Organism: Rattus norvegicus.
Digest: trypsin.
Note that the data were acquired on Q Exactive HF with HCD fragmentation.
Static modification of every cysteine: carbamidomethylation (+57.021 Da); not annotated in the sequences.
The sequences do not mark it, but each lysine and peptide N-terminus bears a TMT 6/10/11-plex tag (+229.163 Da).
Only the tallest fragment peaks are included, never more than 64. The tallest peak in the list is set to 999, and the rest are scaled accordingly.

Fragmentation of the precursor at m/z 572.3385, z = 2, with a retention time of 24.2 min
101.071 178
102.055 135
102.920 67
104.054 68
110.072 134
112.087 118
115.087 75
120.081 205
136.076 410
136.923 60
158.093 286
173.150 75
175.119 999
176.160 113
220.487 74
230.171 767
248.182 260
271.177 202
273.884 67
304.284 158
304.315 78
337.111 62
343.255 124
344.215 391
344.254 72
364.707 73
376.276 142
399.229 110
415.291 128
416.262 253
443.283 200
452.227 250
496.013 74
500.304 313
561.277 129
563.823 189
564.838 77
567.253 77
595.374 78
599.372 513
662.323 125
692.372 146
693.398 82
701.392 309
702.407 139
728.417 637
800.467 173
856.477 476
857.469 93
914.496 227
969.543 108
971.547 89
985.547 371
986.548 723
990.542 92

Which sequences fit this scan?
1. NVGVEQLR: 0.99

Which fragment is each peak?
y1 at 175.119, tag ion at 230.171, b5 at 728.417, b4 at 599.372, b6 at 856.477, b1 at 344.215, b3 at 500.304, y6 at 701.392, y1-NH3 at 158.093, y3 at 416.262, y2-NH3 at 271.177, b2 at 443.283, precursor-NH3^2 at 563.823, imm. Q at 101.071, y7 at 800.467, imm. E at 102.055, a2 at 415.291, imm. R-NH3 at 112.087

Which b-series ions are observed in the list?
b1, b2, b3, b4, b5 and b6.

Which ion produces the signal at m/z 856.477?
mz=856.477; ion=b6; description=the first 6 residues (NVGVEQ), charge 1+

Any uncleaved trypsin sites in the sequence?
No, none.

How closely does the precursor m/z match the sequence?
The m/z should be 572.3378 in theory, so the error is +1.2 ppm.